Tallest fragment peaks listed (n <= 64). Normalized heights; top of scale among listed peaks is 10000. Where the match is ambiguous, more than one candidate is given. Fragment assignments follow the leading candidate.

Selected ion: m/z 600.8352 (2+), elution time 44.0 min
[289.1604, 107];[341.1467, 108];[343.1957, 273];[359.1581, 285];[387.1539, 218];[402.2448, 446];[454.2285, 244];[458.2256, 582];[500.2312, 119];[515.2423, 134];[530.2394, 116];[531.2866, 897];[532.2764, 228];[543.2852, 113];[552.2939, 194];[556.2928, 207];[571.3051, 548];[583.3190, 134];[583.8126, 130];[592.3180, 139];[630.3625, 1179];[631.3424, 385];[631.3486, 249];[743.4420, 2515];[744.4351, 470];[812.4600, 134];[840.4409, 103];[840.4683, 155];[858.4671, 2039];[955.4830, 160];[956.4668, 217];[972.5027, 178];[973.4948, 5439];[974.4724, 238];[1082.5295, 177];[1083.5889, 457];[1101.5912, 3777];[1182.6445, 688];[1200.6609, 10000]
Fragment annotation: 289.1604 -> y2 | 343.1957 -> b3 | 359.1581 -> KDN[Deamidated] internal | 402.2448 -> y3 | 458.2256 -> b4 | 531.2866 -> y4 | 571.3051 -> b5 | 592.3180 -> precursor-NH3++ | 630.3625 -> y5 | 743.4420 -> y6 | 840.4683 -> y7-H2O | 858.4671 -> y7 | 955.4830 -> y8-H2O | 956.4668 -> y8-NH3 | 973.4948 -> y8 | 1083.5889 -> y9-H2O | 1101.5912 -> y9 | 1200.6609 -> precursor
ID: VKDN[Deamidated]LVELNR 99%
Modified residues: deamidation on N4; Chemical formula: C51H89N15O18; Theoretical neutral mass: 1199.6510 Da; Precursor error: +4.0 ppm; Matched intensity: 86%; Cleavages seen: 8 of 9; From protein: Uncharacterized protein (A0A6M4B9T0); Protein positions: 165-174; Stretches of unproven order: N9-R10

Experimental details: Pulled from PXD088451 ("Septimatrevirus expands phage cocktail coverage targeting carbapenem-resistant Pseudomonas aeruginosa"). Enzyme: trypsin. Measured on timsTOF HT.